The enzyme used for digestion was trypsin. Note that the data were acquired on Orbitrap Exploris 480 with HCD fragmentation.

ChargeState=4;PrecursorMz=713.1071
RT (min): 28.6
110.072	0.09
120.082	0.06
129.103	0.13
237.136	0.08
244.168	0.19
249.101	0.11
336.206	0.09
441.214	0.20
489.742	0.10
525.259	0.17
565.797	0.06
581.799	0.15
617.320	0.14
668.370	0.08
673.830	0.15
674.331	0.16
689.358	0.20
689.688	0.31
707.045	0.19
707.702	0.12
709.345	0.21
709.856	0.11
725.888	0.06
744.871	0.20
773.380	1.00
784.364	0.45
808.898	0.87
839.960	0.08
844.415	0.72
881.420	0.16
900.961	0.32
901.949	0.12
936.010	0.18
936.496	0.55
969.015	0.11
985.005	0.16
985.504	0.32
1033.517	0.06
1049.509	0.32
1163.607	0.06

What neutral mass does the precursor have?
Taking the proton mass 1.00728 off the m/z and then multiplying by 4 gives 2848.399 Da.

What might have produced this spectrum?
  VHVGFEDPPALAAGAASEEEALGHYRR [99%]

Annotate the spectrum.
110.072: imm H, 120.082: imm F, 237.136: b2, 336.206: b3, 441.214: b8(2+), 489.742: b9(2+), 525.259: b10(2+), 565.797: y9(2+), 581.799: b11(2+), 617.320: b12(2+), 673.830: y11(2+), 674.331: y11(2+) isotope, 689.358: y20(3+), 689.688: y20(3+) isotope, 709.345: y12(2+), 744.871: y13(2+), 773.380: y14(2+), 784.364: b7, 808.898: y15(2+), 844.415: y16(2+), 881.420: b8, 900.961: y17(2+), 985.005: y19(2+), 985.504: y19(2+) isotope, 1049.509: b10

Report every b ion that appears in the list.
b2, b3, b7, b8, b9, b10, b11 and b12.

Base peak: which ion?
The ion y14(2+) gives the peak at m/z 773.380; it corresponds to the last 14 residues (GAASEEEALGHYRR), charge 2+.

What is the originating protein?
Arsenate reductase (C3Y92_00520, A0A4V0YQC3, Solidesulfovibrio carbinolicus), residues 97 to 123.

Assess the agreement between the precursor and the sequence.
The calculated m/z is 713.1046, so the error is +3.5 ppm.